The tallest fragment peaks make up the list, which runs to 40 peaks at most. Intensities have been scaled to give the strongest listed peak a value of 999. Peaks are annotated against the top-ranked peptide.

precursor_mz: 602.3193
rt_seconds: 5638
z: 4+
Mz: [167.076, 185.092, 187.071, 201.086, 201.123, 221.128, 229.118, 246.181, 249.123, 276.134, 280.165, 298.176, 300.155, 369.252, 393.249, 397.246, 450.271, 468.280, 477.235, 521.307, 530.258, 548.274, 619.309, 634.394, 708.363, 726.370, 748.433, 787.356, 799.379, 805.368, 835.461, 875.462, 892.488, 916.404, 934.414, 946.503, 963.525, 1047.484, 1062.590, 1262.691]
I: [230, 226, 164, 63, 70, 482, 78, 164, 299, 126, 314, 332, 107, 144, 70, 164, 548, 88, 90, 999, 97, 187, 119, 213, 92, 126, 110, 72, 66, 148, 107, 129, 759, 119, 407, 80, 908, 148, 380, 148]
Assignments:
246.181  y2
393.249  y3
450.271  y4
521.307  y5
634.394  y6
748.433  y7
835.461  y8
892.488  y9
963.525  y10
1062.590  y11
249.123  b2
477.235  b4
548.274  b5
619.309  b6
805.368  b8
934.414  b9
1047.484  b10
875.462  y9-NH3
946.503  y10-NH3
530.258  b5-H2O
787.356  b8-H2O
916.404  b9-H2O
221.128  a2
185.092  int. PS
187.071  int. EG
201.086  int. EA
201.123  int. SL
229.118  int. VE
276.134  int. AGF
280.165  int. LPS-H2O
298.176  int. LPS
300.155  int. VEA
397.246  int. PSLV
468.280  int. PSLVA
Suggested sequence: TFVEAAEGELPSLVAGSNIAGFVK [99%]
Modifications: none
Elemental formula: C109H172N26O35
Precursor error: +0.1 ppm
Explained intensity: 91%
Cleavages seen: 17 of 23
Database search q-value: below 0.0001
From protein: Glutamate dehydrogenase (SMACR_07546, A0A8S9A0U9)
Location: 416-439
Measured neutral mass: 2405.248 Da
Residues the ladder does not order: T1-F2, V3-E4, E7-G8, P11-L13, V23-K24

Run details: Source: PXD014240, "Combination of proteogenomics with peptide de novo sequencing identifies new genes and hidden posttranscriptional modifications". Source species: Sordaria macrospora. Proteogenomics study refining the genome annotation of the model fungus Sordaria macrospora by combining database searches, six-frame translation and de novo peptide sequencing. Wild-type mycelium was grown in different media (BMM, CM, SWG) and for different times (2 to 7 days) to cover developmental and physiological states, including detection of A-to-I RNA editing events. The sample: strain: R19027 (wild type); genotype: wild type; genome: PRJNA391581; material: mycelium; time: 7 days; medium: BMM liquid medium; method: trypsin digestion, pH 8. Peptides were generated by digestion with trypsin.